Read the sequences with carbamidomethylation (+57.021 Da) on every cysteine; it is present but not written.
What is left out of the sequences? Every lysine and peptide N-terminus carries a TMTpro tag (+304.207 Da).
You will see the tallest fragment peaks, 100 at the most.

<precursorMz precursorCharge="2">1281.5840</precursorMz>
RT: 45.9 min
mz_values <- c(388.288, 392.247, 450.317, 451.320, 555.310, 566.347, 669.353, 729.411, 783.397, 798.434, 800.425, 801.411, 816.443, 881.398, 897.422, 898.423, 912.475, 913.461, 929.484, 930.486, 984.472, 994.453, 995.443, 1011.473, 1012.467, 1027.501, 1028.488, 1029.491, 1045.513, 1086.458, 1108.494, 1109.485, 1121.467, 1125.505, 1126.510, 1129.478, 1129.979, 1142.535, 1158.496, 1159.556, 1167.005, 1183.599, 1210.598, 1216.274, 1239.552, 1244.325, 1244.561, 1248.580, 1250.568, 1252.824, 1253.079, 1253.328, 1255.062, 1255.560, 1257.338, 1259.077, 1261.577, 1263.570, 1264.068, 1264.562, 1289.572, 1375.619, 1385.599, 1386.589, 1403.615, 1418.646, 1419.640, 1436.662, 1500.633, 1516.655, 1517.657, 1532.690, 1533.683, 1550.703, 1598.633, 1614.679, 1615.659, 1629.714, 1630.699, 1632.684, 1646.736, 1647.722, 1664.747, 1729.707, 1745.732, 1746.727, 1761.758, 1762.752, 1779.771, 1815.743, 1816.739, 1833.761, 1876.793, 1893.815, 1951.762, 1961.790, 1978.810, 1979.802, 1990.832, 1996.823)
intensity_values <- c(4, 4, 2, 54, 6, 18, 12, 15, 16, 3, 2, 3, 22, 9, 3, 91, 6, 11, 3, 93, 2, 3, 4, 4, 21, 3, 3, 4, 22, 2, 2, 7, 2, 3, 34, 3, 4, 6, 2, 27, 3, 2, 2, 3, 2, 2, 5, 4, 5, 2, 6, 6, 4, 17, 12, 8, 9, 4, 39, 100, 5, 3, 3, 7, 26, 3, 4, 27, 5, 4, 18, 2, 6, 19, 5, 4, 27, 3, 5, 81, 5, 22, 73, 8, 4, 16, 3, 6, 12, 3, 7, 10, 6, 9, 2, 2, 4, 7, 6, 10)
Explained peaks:
y1 451.320
y2 566.347
y3 729.411
y4 816.443
y5 930.486
y6 1045.513
y7 1159.556
y9 1436.662
y10 1550.703
y11 1664.747
y12 1779.771
y13 1893.815
b1 392.247
b2 555.310
b3 669.353
b4 783.397
b5 898.423
b6 1012.467
b7 1126.510
b8 1289.572
b9 1403.615
b10 1517.657
b11 1632.684
b12 1746.727
b13 1833.761
b14 1996.823
y4-H2O 798.434
y5-H2O 912.475
y5-NH3 913.461
y6-H2O 1027.501
y6-NH3 1028.488
y7-NH3 1142.535
y9-H2O 1418.646
y9-NH3 1419.640
y10-H2O 1532.690
y10-NH3 1533.683
y11-H2O 1646.736
y11-NH3 1647.722
y12-H2O 1761.758
y12-NH3 1762.752
y13-NH3 1876.793
y14-NH3 1990.832
b5-NH3 881.398
b6-H2O 994.453
b6-NH3 995.443
b7-H2O 1108.494
b7-NH3 1109.485
b9-H2O 1385.599
b9-NH3 1386.589
b10-NH3 1500.633
b11-H2O 1614.679
b11-NH3 1615.659
b12-NH3 1729.707
b13-H2O 1815.743
b13-NH3 1816.739
b14-H2O 1978.810
b14-NH3 1979.802
a6 984.472
a8 1261.577
a9 1375.619
y6-NH3 13C 1029.491
ID: SYNNDNNYNNDNSYDK
Match confidence: 99%
PTMs: only the fixed ones | Monoisotopic mass: 2561.1552 Da | Mass error: -0.7 ppm | Bonds covered: 15 of 15 | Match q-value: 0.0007 | Protein match: non-specific serine/threonine protein kinase (PF3D7_0805700, C0H4R8) | Protein positions: 792-807 | Organism: Plasmodium falciparum | Order taken from the database: none

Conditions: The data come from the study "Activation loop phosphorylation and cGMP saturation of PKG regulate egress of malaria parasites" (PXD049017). The sample originates from Plasmodium falciparum 3D7. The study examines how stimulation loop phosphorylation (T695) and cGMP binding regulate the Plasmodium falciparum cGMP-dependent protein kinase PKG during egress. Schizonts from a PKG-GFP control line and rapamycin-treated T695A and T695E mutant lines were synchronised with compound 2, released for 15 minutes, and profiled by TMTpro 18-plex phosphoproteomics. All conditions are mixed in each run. Sample details: strain: 3D7; material: schizonts; treatment: compound 2 for 2 h then washout for 15 min; extract: phosphopeptides (SMOAC TiO2 and Fe-NTA), high pH reversed-phase fraction; tmt mix: PKG-GFP control, pkg T695A and pkg T695E lines (rapamycin treated), 3 biological x 2 technical replicates; fraction: 4. Digestion: trypsin. The measurements used Orbitrap Eclipse as the mass spectrometer and CID for fragmentation.